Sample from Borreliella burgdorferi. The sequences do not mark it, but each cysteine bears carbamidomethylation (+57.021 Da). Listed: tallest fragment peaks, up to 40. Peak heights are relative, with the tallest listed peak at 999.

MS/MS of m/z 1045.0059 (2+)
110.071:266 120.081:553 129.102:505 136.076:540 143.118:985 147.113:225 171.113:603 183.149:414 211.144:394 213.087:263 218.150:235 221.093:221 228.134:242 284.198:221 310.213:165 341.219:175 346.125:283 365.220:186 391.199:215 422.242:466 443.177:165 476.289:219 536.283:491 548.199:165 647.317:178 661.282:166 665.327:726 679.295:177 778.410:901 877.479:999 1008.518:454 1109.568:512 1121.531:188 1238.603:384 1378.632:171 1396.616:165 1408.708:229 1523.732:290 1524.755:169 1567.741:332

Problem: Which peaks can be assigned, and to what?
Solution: y1 = 147.113; y2 = 218.150; y3 = 365.220; y4 = 422.242; y5 = 536.283; y6 = 665.327; y7 = 778.410; y8 = 877.479; y9 = 1008.518; y10 = 1109.568; y11 = 1238.603; y13 = 1408.708; y14 = 1523.732; y1-H2O = 129.102; y6-H2O = 647.317; internal GL-CO = 143.118; internal GL = 171.113; immonium H = 110.071; immonium F = 120.081; y14 13C = 1524.755

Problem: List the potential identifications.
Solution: (+42.01)-HSSIVDGLETMVLENGFAK (very likely, 90%)

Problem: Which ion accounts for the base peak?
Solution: That's y8 at m/z 877.479, in other words the last 8 residues (VLENGFAK), charge 1+.

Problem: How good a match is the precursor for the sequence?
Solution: m/z (calc) = 1045.0172; error = -10.8 ppm.

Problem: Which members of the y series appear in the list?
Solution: y1, y2, y3, y4, y5, y6, y7, y8, y9, y10, y11, y13 and y14.

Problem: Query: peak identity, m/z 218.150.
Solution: For m/z 218.150, the assignment is y2: the last 2 residues (AK), charge 1+.